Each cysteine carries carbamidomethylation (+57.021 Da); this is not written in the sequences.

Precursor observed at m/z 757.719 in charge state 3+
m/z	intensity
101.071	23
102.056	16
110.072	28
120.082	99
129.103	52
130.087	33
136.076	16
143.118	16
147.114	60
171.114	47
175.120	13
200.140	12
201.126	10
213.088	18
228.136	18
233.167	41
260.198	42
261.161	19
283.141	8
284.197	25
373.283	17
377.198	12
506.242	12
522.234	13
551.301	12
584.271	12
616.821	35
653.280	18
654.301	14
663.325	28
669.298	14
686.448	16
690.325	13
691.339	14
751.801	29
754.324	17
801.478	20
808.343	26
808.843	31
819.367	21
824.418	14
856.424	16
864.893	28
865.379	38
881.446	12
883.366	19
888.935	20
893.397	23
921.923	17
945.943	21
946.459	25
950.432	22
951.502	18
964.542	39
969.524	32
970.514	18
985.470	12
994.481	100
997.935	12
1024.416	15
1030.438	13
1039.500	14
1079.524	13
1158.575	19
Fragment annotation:
E immonium: 102.06
H immonium: 110.07
y1-H2O: 129.10
y1-NH3: 130.09
Y immonium: 136.08
a2: 143.12
y1: 147.11
b2: 171.11
y2: 260.20
b3: 284.20
y3: 373.28
y9++: 551.30
internal PDENK: 584.27
y10++: 616.82
b12++: 654.30
y17+++: 663.33
y6: 686.45
y7: 801.48
b16++: 893.40
y16++: 945.94
y8: 964.54
y17-H2O++: 985.47
y17++: 994.48
b10: 1039.50
y19++: 1079.52
First choice: LGLPDENKGDMHYDAEIILK
Confidence in the match: almost certain, 99%
PTMs: none
Chemical formula: C100H159N25O33S
Bonds covered: 13 of 19
From protein: Chloride channel CLIC-like protein 1 (CLCC1, Q96S66)
Position in protein: 111-130
Precursor neutral mass: 2270.135 Da
Order not shown by the fragments: D5-D10, A15-E16

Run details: The sample was sourced from Homo sapiens. The sample: material: cell line. The sample was digested using trypsin. The data were collected using HCD fragmentation.